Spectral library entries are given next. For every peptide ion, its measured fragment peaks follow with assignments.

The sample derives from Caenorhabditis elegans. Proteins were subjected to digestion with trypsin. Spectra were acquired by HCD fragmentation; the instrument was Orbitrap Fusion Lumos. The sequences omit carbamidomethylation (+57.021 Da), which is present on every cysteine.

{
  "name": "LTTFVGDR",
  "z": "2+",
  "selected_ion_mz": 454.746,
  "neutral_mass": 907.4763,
  "peaks": {"120.081": [484, "Imm-F"], "142.123": 1186, "152.107": 608, "158.094": [310, "y1-NH3"], "169.134": 490, "175.120": [2522, "y1"], "178.247": 354, "185.092": 540, "187.054": 482, "187.145": [3521, "a2"], "197.129": [1622, "b2-H2O"], "203.120": 375, "215.140": [1599, "b2"], "221.129": [1844, "int. TF-CO"], "231.114": [454, "int. TF-H2O"], "242.151": 318, "249.124": [1023, "int. TF"], "280.167": 457, "298.177": [987, "b3-H2O"], "330.141": [508, "y3-NH3"], "332.166": 380, "344.095": 419, "347.169": [3333, "y3"], "379.212": 329, "380.195": 2583, "381.185": 499, "429.214": [505, "y4-NH3"], "446.238": [5952, "y4"], "494.268": 441, "508.256": 475, "565.304": 367, "593.307": [4778, "y5"], "650.331": 553, "676.343": [514, "y6-H2O"], "677.334": [339, "y6-NH3"], "678.356": 422, "694.354": [10000, "y6"], "759.382": 776, "795.403": [3916, "y7"], "805.388": 942}
}
Confidence: 99%

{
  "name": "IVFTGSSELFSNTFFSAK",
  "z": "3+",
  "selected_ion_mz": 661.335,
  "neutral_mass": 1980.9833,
  "peaks": {"120.081": [5581, "Imm-F"], "147.113": [1361, "y1"], "178.246": 2791, "185.166": [4756, "a2"], "207.114": 1005, "213.161": [3862, "b2"], "221.130": [1088, "int. FT-CO"], "245.129": 1082, "249.124": [1333, "int. FT"], "305.184": [2920, "y3"], "344.198": 975, "360.226": [922, "b3"], "452.253": [2161, "y4"], "531.265": 993, "548.306": 988, "575.278": 1033, "587.331": 1110, "599.325": [2334, "y5"], "599.973": 1010, "643.175": 1560, "674.349": [1605, "b7-H2O"], "700.370": [2202, "y6"], "704.331": 1407, "777.380": 1031, "803.397": [2048, "b8-H2O"], "814.412": [4468, "y7"], "821.415": [2817, "b8"], "850.432": 1052, "866.973": 1218, "876.449": 1055, "883.438": [967, "y8-H2O"], "884.424": [3093, "y8-NH3"], "899.469": 1393, "901.446": [10000, "y8"], "1018.571": 1730, "1031.492": [1106, "y9-NH3"], "1048.516": [6631, "y9"], "1161.594": [1866, "y10"], "1162.615": 1024, "1894.206": 1171}
}
Confidence: 99%

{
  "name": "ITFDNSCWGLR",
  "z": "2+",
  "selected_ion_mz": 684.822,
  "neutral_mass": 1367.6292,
  "peaks": {"120.081": [1699, "Imm-F"], "128.274": 334, "136.076": 381, "142.123": 706, "175.120": [1030, "y1"], "178.243": 584, "187.145": [3181, "a2"], "197.130": [848, "b2-H2O"], "215.140": [2031, "b2"], "221.129": [1880, "int. TF-CO"], "235.108": [551, "int. FD-CO"], "249.125": [690, "int. TF"], "263.104": [667, "int. FD"], "288.207": [375, "y2"], "344.200": [349, "b3-H2O"], "345.226": [2017, "y3"], "346.140": [258, "int. TFD-H2O"], "359.029": 736, "364.152": [422, "int. TFD"], "429.089": 308, "430.089": 309, "477.239": [272, "b4"], "531.306": [1520, "y4"], "577.764": [299, "y9++"], "691.337": [1978, "y5"], "778.369": [2544, "y6"], "875.388": [687, "y7-NH3"], "892.413": [5332, "y7"], "989.430": [322, "y8-H2O"], "990.414": [1335, "y8-NH3"], "991.433": 327, "1007.439": [7559, "y8"], "1076.552": 308, "1137.476": [728, "y9-NH3"], "1154.207": 374, "1154.507": [10000, "y9"], "1237.535": 340, "1238.532": [408, "y10-NH3"], "1255.557": [3752, "y10"], "1265.542": 369}
}
Confidence: 99%